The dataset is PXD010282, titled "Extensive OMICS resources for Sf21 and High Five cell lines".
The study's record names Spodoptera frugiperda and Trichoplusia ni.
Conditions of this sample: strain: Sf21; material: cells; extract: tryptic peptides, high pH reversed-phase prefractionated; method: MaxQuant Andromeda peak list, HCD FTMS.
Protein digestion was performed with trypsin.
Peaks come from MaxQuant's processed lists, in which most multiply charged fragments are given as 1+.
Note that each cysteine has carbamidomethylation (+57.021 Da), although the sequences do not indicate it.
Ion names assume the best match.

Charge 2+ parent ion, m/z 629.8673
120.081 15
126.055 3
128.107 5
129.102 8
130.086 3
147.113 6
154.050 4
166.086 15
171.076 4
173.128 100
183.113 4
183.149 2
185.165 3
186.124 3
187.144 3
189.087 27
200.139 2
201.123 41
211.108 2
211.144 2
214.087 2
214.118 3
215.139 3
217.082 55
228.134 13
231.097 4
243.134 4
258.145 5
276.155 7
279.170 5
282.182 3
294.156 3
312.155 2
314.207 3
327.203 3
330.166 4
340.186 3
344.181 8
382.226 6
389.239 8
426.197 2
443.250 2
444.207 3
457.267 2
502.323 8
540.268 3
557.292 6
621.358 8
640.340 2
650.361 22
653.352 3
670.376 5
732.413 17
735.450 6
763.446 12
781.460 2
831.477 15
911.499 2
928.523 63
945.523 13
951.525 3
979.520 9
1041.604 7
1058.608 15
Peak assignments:
  147.11 y1+ +K
  276.16 y2+ +E
  389.24 y3+ +L
  502.32 y4+ +L
  732.41 y6+ +TE
  831.48 y7+ +V
  945.52 y8+ +N
  1058.61 y9+ +L
  201.12 b2+ +TV
  314.21 b3+ +L
  129.10 y1-H2O+
  130.09 y1-NH3+
  258.15 y2-H2O+
  183.11 b2-H2O+
  173.13 a2+
  621.36 precursor-NH3++
  186.12 internal-NV-CO
  200.14 internal-LN-CO
  214.12 internal-NV
  215.14 internal-EL-CO
  228.13 internal-LN
  231.10 internal-TE
  243.13 internal-EL
  312.16 internal-VTE-H2O
  327.20 internal-VLN
  330.17 internal-VTE
  344.18 internal-TEL
  443.25 internal-VTEL
  444.21 internal-NVTE
  457.27 internal-TELL
First choice: TVLNVTELLEK
Conf.: very high
Formula: C56H99N13O19 | Precursor error: +1.6 ppm | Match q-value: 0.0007 | Protein: Asparagine synthetase domain-containing protein CG17486 isoform X1 (LOC118273615, A0A9R0DQ87) | Location: 270-280 | Measured neutral mass: 1257.720 Da | Order not fixed by the main ion series: T1-V2, T6-E7